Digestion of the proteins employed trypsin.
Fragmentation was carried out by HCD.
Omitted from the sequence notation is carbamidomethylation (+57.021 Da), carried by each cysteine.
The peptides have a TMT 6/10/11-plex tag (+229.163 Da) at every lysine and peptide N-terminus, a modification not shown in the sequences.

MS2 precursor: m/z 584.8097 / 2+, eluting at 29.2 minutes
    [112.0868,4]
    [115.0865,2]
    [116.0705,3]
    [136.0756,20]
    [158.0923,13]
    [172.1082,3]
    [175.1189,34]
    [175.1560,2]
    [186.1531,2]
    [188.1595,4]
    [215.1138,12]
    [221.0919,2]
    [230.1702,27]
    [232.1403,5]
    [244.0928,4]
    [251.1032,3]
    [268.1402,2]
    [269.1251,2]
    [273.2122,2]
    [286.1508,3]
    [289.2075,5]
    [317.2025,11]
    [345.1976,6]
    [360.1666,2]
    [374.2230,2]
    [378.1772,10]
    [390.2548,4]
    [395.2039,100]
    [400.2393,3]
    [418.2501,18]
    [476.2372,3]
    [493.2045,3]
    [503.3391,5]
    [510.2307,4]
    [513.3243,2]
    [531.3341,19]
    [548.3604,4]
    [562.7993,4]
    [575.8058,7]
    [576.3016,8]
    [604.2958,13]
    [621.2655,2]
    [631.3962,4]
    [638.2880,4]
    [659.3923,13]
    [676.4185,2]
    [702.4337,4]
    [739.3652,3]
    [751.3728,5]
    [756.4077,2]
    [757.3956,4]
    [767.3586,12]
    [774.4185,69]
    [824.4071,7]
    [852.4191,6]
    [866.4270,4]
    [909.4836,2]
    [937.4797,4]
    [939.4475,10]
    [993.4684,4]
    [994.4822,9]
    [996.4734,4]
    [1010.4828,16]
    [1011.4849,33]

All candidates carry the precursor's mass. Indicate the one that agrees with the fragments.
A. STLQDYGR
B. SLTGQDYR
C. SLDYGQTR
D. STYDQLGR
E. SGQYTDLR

It is A, STLQDYGR. Tally of matched b and y ions: 13 for A, 5 for B, 3 for C, 8 for D and 4 for E.

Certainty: 0.99
Peak labels:
imm. R-NH3: 112.0868
imm. Y: 136.0756
y(1)-NH3: 158.0923
y(1): 175.1189
y(2)-NH3: 215.1138
int YG: 221.0919
cleaved tag: 230.1702
y(2): 232.1403
int QD: 244.0928
a(1): 289.2075
b(1): 317.2025
y(3)-NH3: 378.1772
a(2): 390.2548
y(3): 395.2039
b(2)-H2O: 400.2393
b(2): 418.2501
y(4)-NH3: 493.2045
a(3): 503.3391
y(4): 510.2307
b(3)-H2O: 513.3243
b(3): 531.3341
precursor-H2O^2: 575.8058
precursor-NH3^2: 576.3016
y(5)-NH3: 621.2655
a(4): 631.3962
y(5): 638.2880
b(4): 659.3923
y(6): 751.3728
b(5)-H2O: 756.4077
b(5)-NH3: 757.3956
b(5): 774.4185
y(7): 852.4191
a(6): 909.4836
b(6): 937.4797